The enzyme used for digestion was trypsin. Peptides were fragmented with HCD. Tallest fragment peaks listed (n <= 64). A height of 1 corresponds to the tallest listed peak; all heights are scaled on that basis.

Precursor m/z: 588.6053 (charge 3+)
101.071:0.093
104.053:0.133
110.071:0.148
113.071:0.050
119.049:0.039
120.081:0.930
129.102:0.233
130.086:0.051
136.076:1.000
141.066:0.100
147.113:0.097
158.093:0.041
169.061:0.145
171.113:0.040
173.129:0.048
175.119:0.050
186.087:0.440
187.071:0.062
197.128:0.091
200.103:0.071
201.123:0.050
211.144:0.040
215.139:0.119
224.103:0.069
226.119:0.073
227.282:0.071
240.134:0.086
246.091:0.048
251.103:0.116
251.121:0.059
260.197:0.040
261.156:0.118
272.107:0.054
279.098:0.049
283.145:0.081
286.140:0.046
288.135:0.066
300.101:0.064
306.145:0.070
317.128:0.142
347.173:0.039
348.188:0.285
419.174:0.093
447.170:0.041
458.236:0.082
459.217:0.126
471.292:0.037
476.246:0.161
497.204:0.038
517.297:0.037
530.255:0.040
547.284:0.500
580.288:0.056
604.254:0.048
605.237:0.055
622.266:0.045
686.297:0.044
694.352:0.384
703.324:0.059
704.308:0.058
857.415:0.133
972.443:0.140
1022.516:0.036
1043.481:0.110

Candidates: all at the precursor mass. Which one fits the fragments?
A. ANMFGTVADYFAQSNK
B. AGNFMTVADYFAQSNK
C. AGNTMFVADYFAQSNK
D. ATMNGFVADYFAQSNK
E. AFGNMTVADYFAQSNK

A, that is, ANMFGTVADYFAQSNK. Count the b and y ions that match: 12 for A, 10 for B, 10 for C, 10 for D and 10 for E.

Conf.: 99%
Annotated peaks: {"147.113": "y1+", "261.156": "y2+", "348.188": "y3+", "476.246": "y4+", "547.284": "y5+", "694.352": "y6+", "857.415": "y7+", "972.443": "y8+", "1043.481": "y9+", "186.087": "b2+", "317.128": "b3+", "622.266": "b6+", "129.102": "y1-H2O+", "130.086": "y1-NH3+", "458.236": "y4-H2O+", "459.217": "y4-NH3+", "530.255": "y5-NH3+", "169.061": "b2-NH3+", "300.101": "b3-NH3+", "447.170": "b4-NH3+", "604.254": "b6-H2O+", "605.237": "b6-NH3+", "703.324": "b7-H2O+", "704.308": "b7-NH3+", "158.093": "a2+", "171.113": "internal-VA", "173.129": "internal-TV-CO", "187.071": "internal-AD", "200.103": "internal-AQ", "201.123": "internal-TV", "246.091": "internal-NM", "251.103": "internal-DY-CO", "279.098": "internal-DY", "286.140": "internal-VAD", "288.135": "internal-FGT-H2O", "306.145": "internal-FGT", "347.173": "internal-FAQ", "497.204": "internal-ADYF", "101.071": "imm Q", "104.053": "imm M", "120.081": "imm F", "136.076": "imm Y"}